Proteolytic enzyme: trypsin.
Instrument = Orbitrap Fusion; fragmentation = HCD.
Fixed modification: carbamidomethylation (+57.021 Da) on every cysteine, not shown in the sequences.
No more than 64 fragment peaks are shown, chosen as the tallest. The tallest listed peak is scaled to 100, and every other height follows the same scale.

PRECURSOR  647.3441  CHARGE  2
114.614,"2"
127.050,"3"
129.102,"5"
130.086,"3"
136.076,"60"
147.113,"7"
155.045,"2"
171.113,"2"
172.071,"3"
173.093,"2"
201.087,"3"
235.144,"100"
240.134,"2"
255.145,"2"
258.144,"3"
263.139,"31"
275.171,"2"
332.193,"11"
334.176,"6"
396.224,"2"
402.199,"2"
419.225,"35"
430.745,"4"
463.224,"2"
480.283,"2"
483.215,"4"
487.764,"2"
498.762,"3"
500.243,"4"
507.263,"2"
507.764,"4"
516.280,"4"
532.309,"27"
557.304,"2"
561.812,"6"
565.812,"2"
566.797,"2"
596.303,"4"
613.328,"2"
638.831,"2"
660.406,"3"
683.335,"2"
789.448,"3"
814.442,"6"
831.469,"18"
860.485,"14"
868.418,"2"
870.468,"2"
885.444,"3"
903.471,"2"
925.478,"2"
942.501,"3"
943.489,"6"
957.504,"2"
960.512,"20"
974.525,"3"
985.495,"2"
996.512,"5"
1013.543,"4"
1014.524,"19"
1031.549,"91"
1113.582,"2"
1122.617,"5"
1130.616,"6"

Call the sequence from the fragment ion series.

With m/z 647.3441 and charge 2+, the precursor has a neutral mass of 1292.674 Da.

Starting from water plus a proton (19.018), the y series reads from the C-terminus:
y1 147.113: +128.095 = K
y2 275.171: +128.058 = Q
y3 332.193: +57.022 = G
y4 419.225: +87.032 = S
y5 532.309: +113.084 = L/I
y6 660.406: +128.097 = K
y7 789.448: +129.042 = E
y8 860.485: +71.037 = A
y10 1122.617: +262.132 = possibly V + Y
MH+ exceeds the last y ion by 171.06, corresponding to possibly G + N

Together the steps give {171.06}{262.132}AEKLSGQK, with each open stretch written as its mass. Each L may be isoleucine.

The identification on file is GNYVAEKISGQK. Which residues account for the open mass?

171.06 Da is GN, whose residues add up to 171.064.
262.132 Da is YV, whose residues add up to 262.132.
Its calculated mass is 1292.672 Da, and the precursor gives 1292.674.

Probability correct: 99%
Fragment matches: y1 at 147.113; y2 at 275.171; y3 at 332.193; y4 at 419.225; y5 at 532.309; y6 at 660.406; y7 at 789.448; y8 at 860.485; y8 2+ at 430.745; y9 2+ at 480.283; y10 at 1122.617; y10 2+ at 561.812; b2 at 172.071; y1-H2O at 129.102; y1-NH3 at 130.086; y2-NH3 at 258.144; y4-NH3 at 402.199; b2-NH3 at 155.045; precursor-NH3 2+ at 638.831; internal YVA at 334.176; imm Y at 136.076